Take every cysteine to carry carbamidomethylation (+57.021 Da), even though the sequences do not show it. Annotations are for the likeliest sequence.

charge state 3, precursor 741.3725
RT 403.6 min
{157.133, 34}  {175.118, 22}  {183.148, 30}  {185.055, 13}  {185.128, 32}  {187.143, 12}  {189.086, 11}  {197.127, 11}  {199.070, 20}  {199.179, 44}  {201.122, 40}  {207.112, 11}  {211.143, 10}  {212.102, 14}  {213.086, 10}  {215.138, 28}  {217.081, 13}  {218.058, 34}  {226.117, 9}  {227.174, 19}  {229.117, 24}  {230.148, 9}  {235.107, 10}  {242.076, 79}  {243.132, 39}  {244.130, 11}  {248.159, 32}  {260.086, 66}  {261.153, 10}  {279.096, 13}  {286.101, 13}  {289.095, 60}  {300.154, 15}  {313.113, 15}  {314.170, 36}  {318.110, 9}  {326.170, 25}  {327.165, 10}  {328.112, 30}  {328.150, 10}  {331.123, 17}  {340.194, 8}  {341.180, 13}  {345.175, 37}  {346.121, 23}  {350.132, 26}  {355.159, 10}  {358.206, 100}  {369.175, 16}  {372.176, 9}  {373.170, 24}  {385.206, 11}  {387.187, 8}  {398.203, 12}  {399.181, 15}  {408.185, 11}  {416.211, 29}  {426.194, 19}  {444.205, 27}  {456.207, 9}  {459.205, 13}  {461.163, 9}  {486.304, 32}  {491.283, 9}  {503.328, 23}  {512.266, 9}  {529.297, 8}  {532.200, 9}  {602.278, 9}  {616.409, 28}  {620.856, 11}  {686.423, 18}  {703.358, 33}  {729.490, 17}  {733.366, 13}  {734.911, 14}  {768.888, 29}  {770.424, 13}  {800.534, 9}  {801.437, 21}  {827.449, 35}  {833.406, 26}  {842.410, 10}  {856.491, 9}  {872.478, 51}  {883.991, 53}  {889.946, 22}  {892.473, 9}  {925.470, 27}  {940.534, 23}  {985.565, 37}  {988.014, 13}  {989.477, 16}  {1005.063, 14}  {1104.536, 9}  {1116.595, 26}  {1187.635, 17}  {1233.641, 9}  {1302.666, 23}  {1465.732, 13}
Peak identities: [(261.15, "y2"), (358.21, "y3"), (486.30, "y4"), (686.42, "y6"), (801.44, "y7"), (872.48, "y8"), (985.57, "y9"), (1116.60, "y10"), (1187.64, "y11"), (1302.67, "y12"), (1465.73, "y13"), (733.37, "y13²⁺"), (768.89, "y14²⁺"), (833.41, "y15²⁺"), (889.95, "y16²⁺"), (925.47, "y17²⁺"), (260.09, "b3"), (373.17, "b4"), (444.21, "b5"), (244.13, "y2-NH3"), (340.19, "y3-H2O"), (341.18, "y3-NH3"), (242.08, "b3-H2O"), (355.16, "b4-H2O"), (426.19, "b5-H2O"), (345.18, "a4"), (416.21, "a5"), (300.15, "int. DLA"), (314.17, "int. ALE"), (318.11, "int. DAM"), (350.13, "int. AYD"), (385.21, "int. ALEA"), (387.19, "int. SDLA")]
ID: GSDLALEAYDAMLADSIKPNK, probability 99%
Modified residues: none
Molecular formula: C96H156N24O34S
Intensity explained: 42%
Bond coverage: 16 of 20
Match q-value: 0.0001
Precursor neutral mass: 2221.096 Da
Residues whose order the peaks leave open: G1-D3, S16-I17, N20-K21

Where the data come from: organism=Trichoplax sp. H2. Sample conditions: material: whole animals. Proteolysis: trypsin. MS2 spectra: HCD, acquired on Q Exactive.